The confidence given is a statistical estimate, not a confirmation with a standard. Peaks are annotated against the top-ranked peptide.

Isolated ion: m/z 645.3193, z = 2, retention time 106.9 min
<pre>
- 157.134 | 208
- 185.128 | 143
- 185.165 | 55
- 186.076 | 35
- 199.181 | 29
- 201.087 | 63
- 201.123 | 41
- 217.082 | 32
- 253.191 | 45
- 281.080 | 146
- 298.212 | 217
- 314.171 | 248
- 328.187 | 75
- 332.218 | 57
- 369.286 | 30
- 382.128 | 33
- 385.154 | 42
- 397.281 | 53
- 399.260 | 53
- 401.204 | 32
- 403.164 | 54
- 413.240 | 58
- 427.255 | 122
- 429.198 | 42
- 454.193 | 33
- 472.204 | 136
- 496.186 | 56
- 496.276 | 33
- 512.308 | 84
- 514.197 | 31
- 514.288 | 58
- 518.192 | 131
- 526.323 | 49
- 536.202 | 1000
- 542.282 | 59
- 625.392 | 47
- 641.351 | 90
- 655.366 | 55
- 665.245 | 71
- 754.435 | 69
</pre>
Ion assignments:
- y2 +M(+15.99)D, 281.080
- y3 +T, 382.128
- y5 +PG, 536.202
- y6 +E, 665.245
- b2 +AI, 185.128
- b3 +L, 298.212
- b4 +V, 397.281
- b5 +D, 512.308
- b6 +L, 625.392
- b7 +E, 754.435
- y2-CH4SO, 217.082
- y5-CH4SO, 472.204
- y5-H2O, 518.192
- a2, 157.134
- a4, 369.286
- internal LVD, 328.187
- internal PGTM(+15.99), 403.164
Proposed sequence: AILVDLEPGTM(+15.99)D
Confidence: confident, 99%
Formula: C55H92N12O21S
Calculated monoisotopic mass: 1288.6221 Da
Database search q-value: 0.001
Precursor neutral mass: 1288.624 Da

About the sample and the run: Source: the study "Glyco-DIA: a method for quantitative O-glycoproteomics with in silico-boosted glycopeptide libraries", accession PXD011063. This sample is of Homo sapiens origin. Sample conditions: material: serum; depletion: top 12 abundant proteins depleted; extract: Jacalin lectin enrichment (T/Tn glycopeptides), high-pH fractionated. Enzyme: trypsin. Acquired on Orbitrap Fusion with HCD.